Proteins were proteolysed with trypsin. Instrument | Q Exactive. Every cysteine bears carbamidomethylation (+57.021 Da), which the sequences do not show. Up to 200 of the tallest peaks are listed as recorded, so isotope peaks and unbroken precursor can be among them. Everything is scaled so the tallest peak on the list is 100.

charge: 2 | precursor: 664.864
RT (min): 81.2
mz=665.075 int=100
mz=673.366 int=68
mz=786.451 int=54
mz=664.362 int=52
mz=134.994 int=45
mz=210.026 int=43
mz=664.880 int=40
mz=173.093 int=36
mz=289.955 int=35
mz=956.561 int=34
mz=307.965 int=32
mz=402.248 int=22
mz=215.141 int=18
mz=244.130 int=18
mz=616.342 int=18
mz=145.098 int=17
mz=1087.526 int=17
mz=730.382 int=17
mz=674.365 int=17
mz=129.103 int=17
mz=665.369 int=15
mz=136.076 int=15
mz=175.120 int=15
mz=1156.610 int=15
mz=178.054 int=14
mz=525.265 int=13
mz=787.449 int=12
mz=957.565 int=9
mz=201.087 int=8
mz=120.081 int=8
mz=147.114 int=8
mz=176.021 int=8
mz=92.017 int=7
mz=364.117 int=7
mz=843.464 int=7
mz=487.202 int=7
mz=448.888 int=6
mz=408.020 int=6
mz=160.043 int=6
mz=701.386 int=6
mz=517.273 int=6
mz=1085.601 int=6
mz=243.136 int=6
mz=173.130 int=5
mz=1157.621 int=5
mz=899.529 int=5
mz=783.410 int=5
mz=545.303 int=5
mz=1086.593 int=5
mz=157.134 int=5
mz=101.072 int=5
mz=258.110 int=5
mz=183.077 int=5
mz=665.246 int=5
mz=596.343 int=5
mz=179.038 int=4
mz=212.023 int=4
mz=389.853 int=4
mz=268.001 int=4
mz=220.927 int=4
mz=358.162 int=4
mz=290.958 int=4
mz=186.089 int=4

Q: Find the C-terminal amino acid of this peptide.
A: R (arginine).

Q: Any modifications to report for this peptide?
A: Negative.

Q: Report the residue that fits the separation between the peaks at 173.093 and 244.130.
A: Between the peaks lies a gap of 71.037, matching alanine (A), for which the residue mass is 71.037.

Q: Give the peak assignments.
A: 145.10 is a2, 173.09 is b2, 175.12 is y1, 183.08 is internal AE-H2O, 201.09 is internal AE, 244.13 is b3, 258.11 is internal AEG, 402.25 is y4, 517.27 is y5, 525.27 is b6-H2O, 616.34 is y6, 673.37 is y7, 674.37 is y7 iso1, 786.45 is y8, 787.45 is y8 iso1, 899.53 is y9, 956.56 is y10, 957.57 is y10 iso1, 1085.60 is y11

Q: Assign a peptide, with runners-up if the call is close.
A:
#1 TAAEGLIGVDAGVR [99%]

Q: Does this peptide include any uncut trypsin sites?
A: It has none.

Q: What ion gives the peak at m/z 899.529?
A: The ion y9 gives the peak at m/z 899.529; it corresponds to the last 9 residues (LIGVDAGVR), charge 1+.